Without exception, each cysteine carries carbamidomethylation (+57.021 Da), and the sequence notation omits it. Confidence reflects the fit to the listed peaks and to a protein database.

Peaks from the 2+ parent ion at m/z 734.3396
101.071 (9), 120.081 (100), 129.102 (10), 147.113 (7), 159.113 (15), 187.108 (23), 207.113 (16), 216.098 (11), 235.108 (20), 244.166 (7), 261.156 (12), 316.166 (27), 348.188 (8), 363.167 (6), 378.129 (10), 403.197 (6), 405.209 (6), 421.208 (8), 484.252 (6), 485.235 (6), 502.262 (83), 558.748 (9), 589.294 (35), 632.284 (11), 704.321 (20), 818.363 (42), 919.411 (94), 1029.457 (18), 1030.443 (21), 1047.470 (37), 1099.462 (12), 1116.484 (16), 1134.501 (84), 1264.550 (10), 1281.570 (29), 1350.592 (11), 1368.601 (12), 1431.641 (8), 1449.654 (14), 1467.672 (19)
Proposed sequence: VSFSQTNDSPGSNK
How sure: confident, 99%
Elemental formula: C60H94N18O25 | Matched intensity: 94% | Backbone bonds with an ion: 13 of 13 | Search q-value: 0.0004 | Observed mass: 1466.665 Da
Explained peaks: immonium F = 120.081 | y9 = 919.411 | y11 = 1134.501 | y5 = 502.262 | y8 = 818.363 | y10 = 1047.470 | y6 = 589.294 | y12 = 1281.570 | b3-H2O = 316.166 | b2 = 187.108 | y10-NH3 = 1030.443 | y7 = 704.321 | int(SF) = 235.108 | p = 1467.672 | y10-H2O = 1029.457 | y11-H2O = 1116.484 | int(SF-CO) = 207.113 | a2 = 159.113 | y13 = 1368.601 | y2 = 261.156 | int(SQ) = 216.098 | y12-H2O++ = 632.284 | y13-H2O = 1350.592 | y12-NH3 = 1264.550 | y1-H2O = 129.102 | y11-H2O++ = 558.748 | immonium Q = 101.071 | b4 = 421.208 | y3 = 348.188 | y1 = 147.113 | int(FSQ) = 363.167 | y5-NH3 = 485.235 | y4 = 405.209 | b4-H2O = 403.197 | y5-H2O = 484.252

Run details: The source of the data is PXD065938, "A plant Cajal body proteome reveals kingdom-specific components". The sample was sourced from Nicotiana benthamiana. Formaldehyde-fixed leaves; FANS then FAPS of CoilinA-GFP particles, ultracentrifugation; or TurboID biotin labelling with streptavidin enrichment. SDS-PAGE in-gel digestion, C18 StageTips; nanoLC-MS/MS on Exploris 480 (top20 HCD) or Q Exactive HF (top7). Sample conditions: material: leaf nuclear fractions and isolated Cajal bodies; extract: fluorescence-activated sorted nuclei and particles, crosslink reversed; method: label-free, Orbitrap Exploris 480, top20 HCD; pooled peak list. The enzyme used for digestion was trypsin. Where isotope peaks gave a fragment's charge, it was converted to its singly charged m/z.